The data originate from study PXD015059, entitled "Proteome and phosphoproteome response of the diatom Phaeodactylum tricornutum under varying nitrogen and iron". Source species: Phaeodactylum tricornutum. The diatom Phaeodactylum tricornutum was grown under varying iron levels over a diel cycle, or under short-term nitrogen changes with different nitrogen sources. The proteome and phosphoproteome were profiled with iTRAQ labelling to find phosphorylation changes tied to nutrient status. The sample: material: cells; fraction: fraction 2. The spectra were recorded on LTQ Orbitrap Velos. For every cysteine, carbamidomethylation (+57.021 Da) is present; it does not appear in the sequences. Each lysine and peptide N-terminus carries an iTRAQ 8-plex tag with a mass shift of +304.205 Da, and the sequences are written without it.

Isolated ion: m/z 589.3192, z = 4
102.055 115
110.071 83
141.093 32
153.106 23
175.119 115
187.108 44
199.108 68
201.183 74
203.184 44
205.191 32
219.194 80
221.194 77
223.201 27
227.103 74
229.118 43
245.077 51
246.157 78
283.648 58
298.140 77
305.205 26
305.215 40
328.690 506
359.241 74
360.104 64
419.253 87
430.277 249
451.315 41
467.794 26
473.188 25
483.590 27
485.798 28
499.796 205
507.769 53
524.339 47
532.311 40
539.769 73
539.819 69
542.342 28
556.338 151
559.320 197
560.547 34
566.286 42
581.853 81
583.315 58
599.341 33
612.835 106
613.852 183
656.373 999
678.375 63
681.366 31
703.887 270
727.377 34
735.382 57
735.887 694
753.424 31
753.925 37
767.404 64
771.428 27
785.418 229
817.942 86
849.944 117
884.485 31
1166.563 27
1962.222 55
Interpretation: NM(ox)KLDEDVEPEAIAR - confident
PTMs: oxidation on M2
Molecular formula: C86[13C]14H168N26[15N]2O34S
Calculated mass: 2353.2409 Da
Precursor error: +2.9 ppm
Share of listed intensity explained: 70%
Order taken from the database: none
Ion assignments: 102.055 is imm E; 175.119 is y1; 199.108 is internal EP-CO; 227.103 is internal EP; 229.118 is internal LD; 245.077 is internal DE; 246.157 is y2; 298.140 is internal PEA; 305.215 is tag ion; 328.690 is y6++; 359.241 is y3; 360.104 is internal DED; 419.253 is b1; 430.277 is y4; 473.188 is internal LDED; 499.796 is b3++; 556.338 is b4++; 559.320 is y5; 566.286 is b2; 613.852 is b5++; 656.373 is y6; 678.375 is b6++; 727.377 is b7-NH3++; 735.887 is b7++; 767.404 is y7-H2O; 785.418 is y7; 849.944 is b9++; 884.485 is y8